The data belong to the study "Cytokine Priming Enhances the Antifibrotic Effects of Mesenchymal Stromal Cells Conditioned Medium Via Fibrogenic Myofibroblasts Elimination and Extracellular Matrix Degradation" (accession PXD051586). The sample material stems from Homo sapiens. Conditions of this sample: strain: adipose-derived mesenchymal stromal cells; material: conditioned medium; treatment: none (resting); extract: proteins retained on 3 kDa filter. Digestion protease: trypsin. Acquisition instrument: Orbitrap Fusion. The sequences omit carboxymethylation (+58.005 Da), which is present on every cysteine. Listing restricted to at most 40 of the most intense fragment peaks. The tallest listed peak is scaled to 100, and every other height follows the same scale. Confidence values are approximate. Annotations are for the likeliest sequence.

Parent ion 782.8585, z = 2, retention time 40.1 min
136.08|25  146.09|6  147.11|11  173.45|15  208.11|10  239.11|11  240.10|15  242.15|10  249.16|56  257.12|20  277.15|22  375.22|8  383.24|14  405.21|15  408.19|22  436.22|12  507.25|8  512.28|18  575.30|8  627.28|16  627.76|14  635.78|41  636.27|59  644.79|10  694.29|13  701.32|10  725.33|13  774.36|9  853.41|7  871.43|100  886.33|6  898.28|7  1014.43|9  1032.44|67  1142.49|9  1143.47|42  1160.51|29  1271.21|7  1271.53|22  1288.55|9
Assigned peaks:
136.08: immonium Y
147.11: y1
242.15: internal-LQ
249.16: a2
257.12: internal-QQ
277.15: b2
383.24: y3
405.21: b3
436.22: y7++
512.28: y4
635.78: y10-H2O++
636.27: y10-NH3++
694.29: b5
701.32: y11++
725.33: internal-PFDEHV
853.41: y7-H2O
871.43: y7
1014.43: y8-H2O
1032.44: y8
1142.49: y9-H2O
1143.47: y9-NH3
1160.51: y9
1271.53: y10-NH3
1288.55: y10
Top hit: YLQQCPFDEHVK (99%)
Elemental formula: C70H101N17O22S
Precursor error: -0.2 ppm
Intensity explained: 79%
Backbone bonds with an ion: 8 of 11
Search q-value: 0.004
Species: Bos taurus
Cleavage: one end was not made by the enzyme
Order not fixed by the main ion series: P6-D8, H10-V11